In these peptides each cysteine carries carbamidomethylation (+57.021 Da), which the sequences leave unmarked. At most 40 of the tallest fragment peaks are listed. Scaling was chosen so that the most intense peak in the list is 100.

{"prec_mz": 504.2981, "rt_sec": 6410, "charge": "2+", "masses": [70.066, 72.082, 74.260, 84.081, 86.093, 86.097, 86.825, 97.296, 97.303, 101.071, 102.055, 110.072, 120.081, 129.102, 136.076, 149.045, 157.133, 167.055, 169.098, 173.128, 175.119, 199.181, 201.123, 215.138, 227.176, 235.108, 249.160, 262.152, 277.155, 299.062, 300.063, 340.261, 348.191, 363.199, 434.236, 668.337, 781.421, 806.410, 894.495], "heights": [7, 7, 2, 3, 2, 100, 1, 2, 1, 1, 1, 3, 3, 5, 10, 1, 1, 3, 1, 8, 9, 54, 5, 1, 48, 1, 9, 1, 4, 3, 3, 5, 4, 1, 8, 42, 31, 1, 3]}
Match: ILLTFSTGR [probable]
Chemical formula: C46H78N12O13
Precursor mass error: +0.5 ppm
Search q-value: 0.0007
Annotated peaks: 86.097 is imm(L/I), 199.181 is a2, 227.176 is b2, 668.337 is y6, 781.421 is y7, 175.119 is y1, 340.261 is b3, 120.081 is imm(F), 235.108 is FS internal, 215.138 is LT internal

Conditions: Protease used: trypsin. MS instrument: Q Exactive.